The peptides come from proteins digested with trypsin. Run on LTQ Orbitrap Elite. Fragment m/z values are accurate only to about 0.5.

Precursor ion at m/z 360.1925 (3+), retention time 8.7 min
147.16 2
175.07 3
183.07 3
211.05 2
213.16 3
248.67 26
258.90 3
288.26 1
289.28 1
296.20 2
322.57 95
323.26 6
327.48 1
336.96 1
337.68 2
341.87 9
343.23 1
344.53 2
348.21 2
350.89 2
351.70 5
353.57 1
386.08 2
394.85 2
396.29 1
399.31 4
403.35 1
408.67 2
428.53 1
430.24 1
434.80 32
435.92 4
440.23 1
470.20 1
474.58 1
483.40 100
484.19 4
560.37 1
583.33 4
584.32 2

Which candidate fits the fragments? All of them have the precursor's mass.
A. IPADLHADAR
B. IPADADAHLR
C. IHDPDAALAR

Choice B (IPADADAHLR).

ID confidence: 99%
Matched peaks: y1 +R (175.07), y3^2 +HL (213.16), y4^2 +A (248.67), y6^2 +AD (341.87), y7^2 +D (399.31), y8^2 +A (434.80), y9^2 +P (483.40), y9^3 (322.57), b2 +IP (211.05), b6 (583.33), a2 (183.07)